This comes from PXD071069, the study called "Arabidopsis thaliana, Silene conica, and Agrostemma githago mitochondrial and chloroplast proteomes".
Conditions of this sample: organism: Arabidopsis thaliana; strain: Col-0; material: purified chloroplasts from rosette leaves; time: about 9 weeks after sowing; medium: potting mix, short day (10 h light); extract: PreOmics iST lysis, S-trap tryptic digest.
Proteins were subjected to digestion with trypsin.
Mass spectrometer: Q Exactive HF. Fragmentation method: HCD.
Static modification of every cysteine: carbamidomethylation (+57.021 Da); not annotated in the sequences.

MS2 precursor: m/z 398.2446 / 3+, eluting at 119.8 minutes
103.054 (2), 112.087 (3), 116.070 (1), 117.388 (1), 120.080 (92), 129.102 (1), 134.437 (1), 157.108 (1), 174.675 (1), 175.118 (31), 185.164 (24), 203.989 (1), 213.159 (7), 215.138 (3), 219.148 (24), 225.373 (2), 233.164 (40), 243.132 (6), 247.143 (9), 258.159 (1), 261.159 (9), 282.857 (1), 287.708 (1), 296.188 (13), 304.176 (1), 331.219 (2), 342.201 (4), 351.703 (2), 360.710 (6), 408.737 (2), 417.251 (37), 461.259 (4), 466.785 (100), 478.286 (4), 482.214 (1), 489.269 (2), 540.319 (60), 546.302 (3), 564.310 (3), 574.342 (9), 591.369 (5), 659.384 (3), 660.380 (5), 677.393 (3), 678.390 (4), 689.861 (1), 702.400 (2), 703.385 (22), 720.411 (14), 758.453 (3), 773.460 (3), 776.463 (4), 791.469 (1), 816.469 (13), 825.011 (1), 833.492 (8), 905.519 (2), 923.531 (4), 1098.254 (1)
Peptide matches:
1. LFVIEIFRR, high, 99%
Formula: C58H93N15O12 | Calculated monoisotopic mass: 1191.7128 Da | Share of listed intensity explained: 91% | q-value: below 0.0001 | Measured neutral mass: 1191.712 Da | Order not fixed by the main ion series: none
Ions assigned: 466.785 [y7++]; 120.080 [immonium F]; 540.319 [y8++]; 233.164 [a2+]; 417.251 [y6++]; 175.118 [y1+]; 185.164 [int VI-CO]; 219.148 [int FV-CO]; 703.385 [y5-NH3+]; 720.411 [y5+]; 296.188 [y4++]; 816.469 [y6-NH3+]; 261.159 [b2+]; 574.342 [y4-NH3+]; 247.143 [int FV]; 833.492 [y6+]; 213.159 [int VI]; 360.710 [y5++]; 243.132 [int IE]; 591.369 [y4+]; 461.259 [y3-NH3+]; 342.201 [int VIE]; 478.286 [y3+]; 215.138 [int IE-CO]; 112.087 [immonium R-NH3]; 546.302 [int EIFR]; 702.400 [y5-H2O+]; 489.269 [int FVIE]; 331.219 [y2+]; 351.703 [y5-H2O++]; 408.737 [y6-NH3++]; 304.176 [int FR]; 157.108 [y1-H2O+]